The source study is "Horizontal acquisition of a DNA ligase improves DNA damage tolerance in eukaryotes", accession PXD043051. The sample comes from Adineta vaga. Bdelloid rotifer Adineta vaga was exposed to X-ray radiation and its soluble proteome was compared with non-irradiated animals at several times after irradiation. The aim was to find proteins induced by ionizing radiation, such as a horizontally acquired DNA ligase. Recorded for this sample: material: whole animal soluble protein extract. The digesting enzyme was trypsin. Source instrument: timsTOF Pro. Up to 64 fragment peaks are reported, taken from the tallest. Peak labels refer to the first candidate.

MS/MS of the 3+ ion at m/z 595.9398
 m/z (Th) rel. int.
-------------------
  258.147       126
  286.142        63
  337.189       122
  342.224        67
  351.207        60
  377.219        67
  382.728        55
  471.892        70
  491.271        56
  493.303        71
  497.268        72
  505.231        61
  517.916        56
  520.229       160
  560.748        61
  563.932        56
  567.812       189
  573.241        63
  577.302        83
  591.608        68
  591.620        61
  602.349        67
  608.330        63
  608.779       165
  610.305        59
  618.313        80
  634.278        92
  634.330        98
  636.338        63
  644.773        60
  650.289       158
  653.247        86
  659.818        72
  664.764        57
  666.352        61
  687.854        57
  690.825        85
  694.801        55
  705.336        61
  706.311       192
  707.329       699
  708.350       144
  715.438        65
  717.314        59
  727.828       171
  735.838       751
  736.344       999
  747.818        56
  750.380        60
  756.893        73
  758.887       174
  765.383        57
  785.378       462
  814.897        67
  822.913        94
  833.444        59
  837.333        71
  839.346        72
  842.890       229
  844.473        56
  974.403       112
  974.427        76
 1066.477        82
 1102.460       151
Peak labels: y2-H2O 258.147 | y4 520.229 | y10-NH3(2+) 650.289 | b7-H2O 666.352 | y5 706.311 | y11(2+) 707.329 | int(PTIQHM) 708.350 | y12(2+) 735.838 | y12(2+) M+1 736.344 | y13(2+) 785.378 | y6 837.333 | y14(2+) 842.890 | y7 974.403 | y8 1102.460
Peptide: TDVGPTIQHMWDEEK (confidence 0.99)
Modified residues: none
Molecular formula: C77H116N20O27S
Theoretical neutral mass: 1784.8039 Da
Mass error: -3.6 ppm
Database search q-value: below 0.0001
Residues the ladder does not order: P5-I7, D12-K15